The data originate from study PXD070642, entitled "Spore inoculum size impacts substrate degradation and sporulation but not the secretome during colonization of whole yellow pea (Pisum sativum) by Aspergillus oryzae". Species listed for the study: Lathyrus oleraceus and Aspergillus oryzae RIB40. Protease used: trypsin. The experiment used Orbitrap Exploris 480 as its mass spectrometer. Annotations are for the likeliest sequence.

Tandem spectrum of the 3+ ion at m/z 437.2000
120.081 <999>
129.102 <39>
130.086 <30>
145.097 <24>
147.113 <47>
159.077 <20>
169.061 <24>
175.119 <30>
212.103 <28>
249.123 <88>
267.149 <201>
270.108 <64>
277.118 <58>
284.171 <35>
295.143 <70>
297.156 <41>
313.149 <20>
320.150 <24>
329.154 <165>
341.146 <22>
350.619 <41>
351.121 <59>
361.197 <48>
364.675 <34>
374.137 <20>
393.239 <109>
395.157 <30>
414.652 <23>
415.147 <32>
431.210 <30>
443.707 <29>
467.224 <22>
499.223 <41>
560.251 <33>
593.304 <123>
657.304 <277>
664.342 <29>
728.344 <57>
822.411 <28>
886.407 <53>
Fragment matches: 120.081 immonium F | 129.102 y1-H2O | 130.086 y1-NH3 | 147.113 y1 | 159.077 int(GT) | 249.123 int(FE-CO) | 267.149 a2 | 277.118 int(FE) | 284.171 y2 | 295.143 b2 | 297.156 y5-CH4SO 2+ | 320.150 y5-H2O 2+ | 329.154 y5 2+ | 364.675 y6 2+ | 374.137 int(PEM[+15.9949]) | 431.210 y3 | 443.707 y8 2+ | 499.223 y9-H2O 2+ | 560.251 y4 | 593.304 y5-CH4SO | 657.304 y5 | 664.342 y6-CH4SO | 728.344 y6 | 822.411 y8-CH4SO | 886.407 y8
Suggested sequence: FFEGTAPEM[+15.9949]HK - confident
Modified residues: oxidation on M9 | Calculated monoisotopic mass: 1308.5809 Da | Precursor mass error: -2.1 ppm | Backbone bonds with an ion: 8 of 10 | Neutral mass: 1308.578 Da | Stretches of unproven order: G4-T5